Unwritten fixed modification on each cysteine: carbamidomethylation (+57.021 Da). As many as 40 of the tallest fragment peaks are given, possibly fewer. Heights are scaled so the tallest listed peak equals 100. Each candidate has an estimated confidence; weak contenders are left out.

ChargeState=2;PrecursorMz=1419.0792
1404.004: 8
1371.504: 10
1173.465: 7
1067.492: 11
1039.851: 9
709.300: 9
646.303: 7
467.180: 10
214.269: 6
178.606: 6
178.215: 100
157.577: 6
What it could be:
1. YISQTKACDGINDCGDQSDELCCK - toss-up
Fragment matches:
1404.004: 8 (?)
1371.504: 10 (y11+)
1173.465: 7 (y20++)
1067.492: 11 (b9+)
1039.851: 9 (?)
709.300: 9 (y5+)
646.303: 7 (?)
467.180: 10 (y3+)
214.269: 6 (?)
178.606: 6 (?)
178.215: 100 (?)
157.577: 6 (?)

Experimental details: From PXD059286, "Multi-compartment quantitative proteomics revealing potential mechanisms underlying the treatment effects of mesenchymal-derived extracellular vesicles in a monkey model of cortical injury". Source species: Macaca mulatta. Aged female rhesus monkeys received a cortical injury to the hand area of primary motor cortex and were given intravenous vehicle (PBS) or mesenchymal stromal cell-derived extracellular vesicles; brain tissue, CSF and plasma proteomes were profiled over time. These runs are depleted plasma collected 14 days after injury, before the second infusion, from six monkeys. Conditions of this sample: material: depleted plasma; health: cortical injury of primary motor cortex; time: 14 days after injury (before second infusion). Proteins were cut into peptides with trypsin. Mass spectrometer Orbitrap Fusion Lumos, fragmentation HCD.